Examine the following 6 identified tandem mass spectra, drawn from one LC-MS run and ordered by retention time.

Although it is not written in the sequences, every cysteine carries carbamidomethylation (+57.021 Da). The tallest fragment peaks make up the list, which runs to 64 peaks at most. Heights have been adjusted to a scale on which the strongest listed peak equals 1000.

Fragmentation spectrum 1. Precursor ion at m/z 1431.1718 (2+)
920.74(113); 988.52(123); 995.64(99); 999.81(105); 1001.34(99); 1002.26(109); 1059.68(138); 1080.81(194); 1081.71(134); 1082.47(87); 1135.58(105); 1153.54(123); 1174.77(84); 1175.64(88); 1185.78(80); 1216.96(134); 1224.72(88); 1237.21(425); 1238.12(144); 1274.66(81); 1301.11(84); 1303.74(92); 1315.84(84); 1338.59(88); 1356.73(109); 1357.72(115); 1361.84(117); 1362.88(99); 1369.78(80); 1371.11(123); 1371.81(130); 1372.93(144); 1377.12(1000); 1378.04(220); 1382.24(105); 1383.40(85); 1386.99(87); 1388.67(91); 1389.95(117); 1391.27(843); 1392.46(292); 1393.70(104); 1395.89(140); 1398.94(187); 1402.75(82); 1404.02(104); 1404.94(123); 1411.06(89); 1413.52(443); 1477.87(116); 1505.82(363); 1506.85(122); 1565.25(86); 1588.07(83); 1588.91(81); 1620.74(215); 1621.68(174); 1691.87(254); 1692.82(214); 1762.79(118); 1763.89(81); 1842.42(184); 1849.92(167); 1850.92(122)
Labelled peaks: 988.52 = y10; 1059.68 = y11 +A; 1274.66 = y13 +SQ; 1361.84 = y14 +S; 1505.82 = y16 +GS; 1620.74 = y17 +D; 1691.87 = y18 +A; 1762.79 = y19 +A; 1849.92 = y20 +S; 1356.73 = b12; 1413.52 = b13 +G; 1153.54 = b10-NH3; 1338.59 = b12-H2O; 1357.72 = b12 13C; 1362.88 = y14 13C; 1506.85 = y16 13C; 1621.68 = y17 13C; 1692.82 = y18 13C; 1763.89 = y19 13C; 1850.92 = y20 13C
Ranked matches:
* QQLEEQQQSAADGSSSQAATEAVVEAAK | 90%
Intensity explained: 32%
Backbone bonds with an ion: 10 of 27
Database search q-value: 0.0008
Species: Chlamydomonas reinhardtii

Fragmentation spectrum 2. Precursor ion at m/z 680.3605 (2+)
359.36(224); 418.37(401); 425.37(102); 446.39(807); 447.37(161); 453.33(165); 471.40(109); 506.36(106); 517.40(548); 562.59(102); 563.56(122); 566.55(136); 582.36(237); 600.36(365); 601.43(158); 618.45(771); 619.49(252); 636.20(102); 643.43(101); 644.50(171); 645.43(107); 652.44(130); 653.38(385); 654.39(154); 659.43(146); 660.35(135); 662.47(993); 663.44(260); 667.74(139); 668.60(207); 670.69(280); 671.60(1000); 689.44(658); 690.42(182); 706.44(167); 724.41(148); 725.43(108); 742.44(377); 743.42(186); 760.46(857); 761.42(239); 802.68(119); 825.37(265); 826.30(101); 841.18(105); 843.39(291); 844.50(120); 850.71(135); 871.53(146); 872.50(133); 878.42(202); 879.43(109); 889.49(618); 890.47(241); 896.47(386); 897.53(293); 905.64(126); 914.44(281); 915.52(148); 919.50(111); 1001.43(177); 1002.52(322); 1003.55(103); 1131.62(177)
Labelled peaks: 359.36 = y3 +LAR; 446.39 = y4 +S; 517.40 = y5 +A; 618.45 = y6 +T; 689.44 = y7 +A; 760.46 = y8 +A; 889.49 = y9 +E; 1002.52 = y10 +L; 1131.62 = y11 +E; 566.55 = y11 2+; 471.40 = b4; 600.36 = b5 +E; 742.44 = b7 +AA; 843.39 = b8 +T; 914.44 = b9 +A; 871.53 = y9-H2O; 453.33 = b4-H2O; 582.36 = b5-H2O; 653.38 = b6-H2O; 724.41 = b7-H2O; 825.37 = b8-H2O; 896.47 = b9-H2O; 643.43 = a6; 671.60 = parent-H2O 2+; 447.37 = y4 13C; 619.49 = y6 13C; 654.39 = b6-H2O 13C; 690.42 = y7 13C; 761.42 = y8 13C; 826.30 = b8-H2O 13C; 844.50 = b8 13C; 890.47 = y9 13C; 915.52 = b9 13C; 1003.55 = y10 13C
Ranked matches:
* EVELEAATASLAR | 99%
Intensity explained: 66%
Backbone bonds with an ion: 9 of 12
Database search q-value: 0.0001
Species: Chlamydomonas reinhardtii

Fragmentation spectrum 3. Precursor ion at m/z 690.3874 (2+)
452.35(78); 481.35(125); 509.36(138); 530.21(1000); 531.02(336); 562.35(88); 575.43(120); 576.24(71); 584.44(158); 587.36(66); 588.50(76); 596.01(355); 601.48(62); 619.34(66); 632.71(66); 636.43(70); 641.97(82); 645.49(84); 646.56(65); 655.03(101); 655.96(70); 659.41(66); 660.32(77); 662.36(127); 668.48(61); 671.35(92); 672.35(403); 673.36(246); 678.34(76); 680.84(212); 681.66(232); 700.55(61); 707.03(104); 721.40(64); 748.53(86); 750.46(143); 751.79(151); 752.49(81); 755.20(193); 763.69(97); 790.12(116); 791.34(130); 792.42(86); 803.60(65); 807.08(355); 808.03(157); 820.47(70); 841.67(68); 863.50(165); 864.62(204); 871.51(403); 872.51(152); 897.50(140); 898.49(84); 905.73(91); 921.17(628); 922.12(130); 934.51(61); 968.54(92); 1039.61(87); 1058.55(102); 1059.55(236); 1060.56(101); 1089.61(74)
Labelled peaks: 452.35 = y4; 636.43 = y6 +AL; 750.46 = y7 +N; 897.50 = y8 +F; 968.54 = y9 +A; 1039.61 = y10 +A; 584.44 = y11 2+ +Q; 619.34 = y6-NH3; 681.66 = parent-H2O 2+; 898.49 = y8 13C
Ranked matches:
* VLQAAFNALGFTK | 90%
Intensity explained: 12%
Backbone bonds with an ion: 7 of 12
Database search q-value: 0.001
Species: Chlamydomonas reinhardtii

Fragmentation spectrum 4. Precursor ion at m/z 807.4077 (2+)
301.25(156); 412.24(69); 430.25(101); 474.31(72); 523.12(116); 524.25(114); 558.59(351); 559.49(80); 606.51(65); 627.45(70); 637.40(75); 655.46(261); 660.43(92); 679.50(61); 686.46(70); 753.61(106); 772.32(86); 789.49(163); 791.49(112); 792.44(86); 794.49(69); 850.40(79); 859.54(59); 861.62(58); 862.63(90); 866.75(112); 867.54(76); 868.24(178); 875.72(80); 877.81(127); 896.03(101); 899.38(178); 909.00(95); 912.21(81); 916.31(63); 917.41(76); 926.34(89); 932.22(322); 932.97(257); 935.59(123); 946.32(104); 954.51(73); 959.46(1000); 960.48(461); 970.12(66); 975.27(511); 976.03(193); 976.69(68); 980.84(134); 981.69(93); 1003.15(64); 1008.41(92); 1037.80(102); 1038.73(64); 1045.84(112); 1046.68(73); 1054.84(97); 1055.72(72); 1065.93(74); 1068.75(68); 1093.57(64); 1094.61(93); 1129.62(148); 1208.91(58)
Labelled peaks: 474.31 = y4; 660.43 = y5 +W; 791.49 = y6 +M; 862.63 = y7 +A; 959.46 = y8 +P; 1129.62 = y10 +GL; 686.46 = y12 2+ +LE; 655.46 = b6; 954.51 = b9 +PAM; 637.40 = b6-H2O; 627.45 = a6; 960.48 = y8 13C
Ranked matches:
* ELLEGLPAMWANNR | 99%
Intensity explained: 30%
Backbone bonds with an ion: 7 of 13
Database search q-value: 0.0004
Species: Chlamydomonas reinhardtii

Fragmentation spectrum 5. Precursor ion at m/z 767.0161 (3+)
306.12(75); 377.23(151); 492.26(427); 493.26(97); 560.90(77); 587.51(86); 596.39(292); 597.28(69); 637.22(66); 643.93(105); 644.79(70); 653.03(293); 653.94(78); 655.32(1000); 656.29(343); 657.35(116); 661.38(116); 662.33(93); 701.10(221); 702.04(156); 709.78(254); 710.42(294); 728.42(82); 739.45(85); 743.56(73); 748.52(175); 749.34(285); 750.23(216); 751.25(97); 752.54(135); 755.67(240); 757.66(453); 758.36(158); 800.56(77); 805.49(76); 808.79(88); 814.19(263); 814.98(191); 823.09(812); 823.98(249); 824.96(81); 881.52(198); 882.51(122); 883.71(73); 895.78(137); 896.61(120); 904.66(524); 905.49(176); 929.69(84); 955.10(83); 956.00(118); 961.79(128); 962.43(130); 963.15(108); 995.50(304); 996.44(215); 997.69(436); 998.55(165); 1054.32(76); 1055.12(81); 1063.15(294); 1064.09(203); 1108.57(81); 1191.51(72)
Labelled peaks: 306.12 = y2 +MR; 377.23 = y3 +A; 492.26 = y4 +D; 655.32 = y5 +Y; 881.52 = y7 +LL; 995.50 = y8 +N; 1108.57 = y9 +L; 560.90 = b9 2+; 1191.51 = b10 +A; 596.39 = b10 2+; 653.03 = b11 2+ +L; 709.78 = b12 2+ +N; 823.09 = b14 2+ +LL; 904.66 = b15 2+ +Y; 997.69 = b17 2+ +DA; 1063.15 = b18 2+ +M; 637.22 = y5-H2O; 643.93 = b11-H2O 2+; 757.66 = b13-H2O 2+; 493.26 = y4 13C; 656.29 = y5 13C; 882.51 = y7 13C; 996.44 = y8 13C
Ranked matches:
* QRDDMSEEEALNLLYDAMR | 99%
Intensity explained: 55%
Backbone bonds with an ion: 9 of 18
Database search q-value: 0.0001
Species: Chlamydomonas reinhardtii

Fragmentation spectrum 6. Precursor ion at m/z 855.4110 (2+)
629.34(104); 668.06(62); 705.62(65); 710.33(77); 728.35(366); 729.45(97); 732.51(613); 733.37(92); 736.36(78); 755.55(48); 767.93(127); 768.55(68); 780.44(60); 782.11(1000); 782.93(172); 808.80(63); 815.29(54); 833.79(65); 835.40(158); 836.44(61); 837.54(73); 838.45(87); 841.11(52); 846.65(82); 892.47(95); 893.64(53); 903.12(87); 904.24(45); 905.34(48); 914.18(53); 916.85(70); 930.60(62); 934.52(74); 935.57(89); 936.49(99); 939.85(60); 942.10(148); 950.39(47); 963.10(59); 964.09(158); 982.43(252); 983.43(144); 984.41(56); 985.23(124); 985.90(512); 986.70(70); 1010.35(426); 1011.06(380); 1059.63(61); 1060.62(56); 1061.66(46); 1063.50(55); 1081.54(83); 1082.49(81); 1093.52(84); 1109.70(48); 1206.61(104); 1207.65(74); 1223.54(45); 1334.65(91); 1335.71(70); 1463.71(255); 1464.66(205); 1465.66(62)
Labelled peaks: 780.44 = y6; 982.43 = y8 +SD; 1081.54 = y9 +V; 629.34 = b6; 728.35 = b7 +V; 815.29 = b8 +S; 930.60 = b9 +D; 1093.52 = b10 +Y; 1206.61 = b11 +L; 1334.65 = b12 +Q; 1463.71 = b13 +E; 1063.50 = y9-H2O; 710.33 = b7-H2O; 846.65 = parent-H2O 2+; 729.45 = b7 13C; 983.43 = y8 13C; 1207.65 = b11 13C; 1335.71 = b12 13C; 1464.66 = b13 13C
Ranked matches:
* VLSEAEVSDYLQEVE | 99%
Intensity explained: 28%
Backbone bonds with an ion: 8 of 14
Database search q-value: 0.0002
Species: Chlamydomonas reinhardtii

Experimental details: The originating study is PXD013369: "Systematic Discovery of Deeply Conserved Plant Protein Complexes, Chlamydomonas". Sample origin: Chlamydomonas reinhardtii. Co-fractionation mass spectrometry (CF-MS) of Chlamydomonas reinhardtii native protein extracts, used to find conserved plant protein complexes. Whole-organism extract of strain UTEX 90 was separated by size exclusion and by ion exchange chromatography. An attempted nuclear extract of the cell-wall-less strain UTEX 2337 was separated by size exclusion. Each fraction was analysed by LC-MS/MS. Conditions of this sample: run type: fraction series; material: whole cells; fraction: 50. Proteolytic enzyme: trypsin. Fragmentation method: CID. Expect fragment mass errors of up to 0.5 m/z.